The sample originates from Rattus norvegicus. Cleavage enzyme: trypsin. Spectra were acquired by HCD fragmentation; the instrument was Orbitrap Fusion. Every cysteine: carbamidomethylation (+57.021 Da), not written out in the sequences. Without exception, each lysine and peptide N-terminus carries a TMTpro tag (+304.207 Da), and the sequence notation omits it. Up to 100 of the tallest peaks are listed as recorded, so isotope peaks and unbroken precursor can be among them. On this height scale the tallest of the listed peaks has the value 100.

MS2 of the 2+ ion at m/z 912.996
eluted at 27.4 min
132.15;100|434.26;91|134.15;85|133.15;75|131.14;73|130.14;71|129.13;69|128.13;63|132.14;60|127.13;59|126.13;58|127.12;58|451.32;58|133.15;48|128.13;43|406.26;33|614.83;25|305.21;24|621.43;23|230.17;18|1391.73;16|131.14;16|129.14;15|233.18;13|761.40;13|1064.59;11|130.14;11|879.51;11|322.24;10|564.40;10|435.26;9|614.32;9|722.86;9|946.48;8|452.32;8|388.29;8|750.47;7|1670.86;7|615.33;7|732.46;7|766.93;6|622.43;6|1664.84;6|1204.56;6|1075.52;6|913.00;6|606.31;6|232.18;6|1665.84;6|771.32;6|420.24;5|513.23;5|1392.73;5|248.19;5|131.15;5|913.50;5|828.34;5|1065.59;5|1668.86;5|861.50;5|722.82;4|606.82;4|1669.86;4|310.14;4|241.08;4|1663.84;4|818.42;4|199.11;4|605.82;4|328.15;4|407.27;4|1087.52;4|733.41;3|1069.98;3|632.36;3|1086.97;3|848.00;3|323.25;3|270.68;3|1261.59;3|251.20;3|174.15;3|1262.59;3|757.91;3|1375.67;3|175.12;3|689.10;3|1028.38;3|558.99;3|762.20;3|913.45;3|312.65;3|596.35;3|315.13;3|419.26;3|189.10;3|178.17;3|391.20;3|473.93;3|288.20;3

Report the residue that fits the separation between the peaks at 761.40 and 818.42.
Measured gap 57.02 versus residue mass 57.02: a match to glycine (G).

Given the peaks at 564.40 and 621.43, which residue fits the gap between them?
Peak-to-peak difference 57.03; matches glycine (G), residue mass 57.02.

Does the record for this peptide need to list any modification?
Negative.

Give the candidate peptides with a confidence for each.
  EPTEGQEEGLK | almost certain, 99%

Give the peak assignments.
{"451.32": "y1", "564.40": "y2", "621.43": "y3", "750.47": "y4", "879.51": "y5", "1064.59": "y7", "1391.73": "y10", "434.26": "b1", "632.36": "b3", "761.40": "b4", "818.42": "b5", "946.48": "b6", "1075.52": "b7", "1204.56": "b8", "1261.59": "b9", "732.46": "y4-18", "861.50": "y5-18", "406.26": "a1", "733.41": "a4", "913.00": "precursor(2+)", "199.11": "internal PT", "310.14": "internal PTE-18", "315.13": "internal EGQ", "328.15": "internal PTE", "513.23": "internal PTEGQ", "305.21": "cleaved tag", "126.13": "reporter ion", "127.12": "reporter ion", "127.13": "reporter ion", "128.13": "reporter ion", "128.13": "reporter ion", "129.13": "reporter ion", "129.14": "reporter ion", "130.14": "reporter ion", "130.14": "reporter ion", "131.14": "reporter ion", "131.14": "reporter ion", "131.15": "reporter ion", "132.14": "reporter ion", "132.15": "reporter ion", "133.15": "reporter ion", "133.15": "reporter ion", "134.15": "reporter ion", "407.27": "a1+i", "435.26": "b1+i", "452.32": "y1+i", "622.43": "y3+i", "913.50": "precursor(2+)+i", "1065.59": "y7+i", "1262.59": "b9+i", "1392.73": "y10+i"}

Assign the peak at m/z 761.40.
The ion b4 gives the peak at m/z 761.40; it corresponds to the first 4 residues (EPTE), charge 1+.

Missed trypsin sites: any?
No, none.

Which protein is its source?
SWI/SNF related, matrix associated, actin dependent regulator of chromatin, subfamily c, member 2 (Smarcc2, D4A510), residues 857 to 867.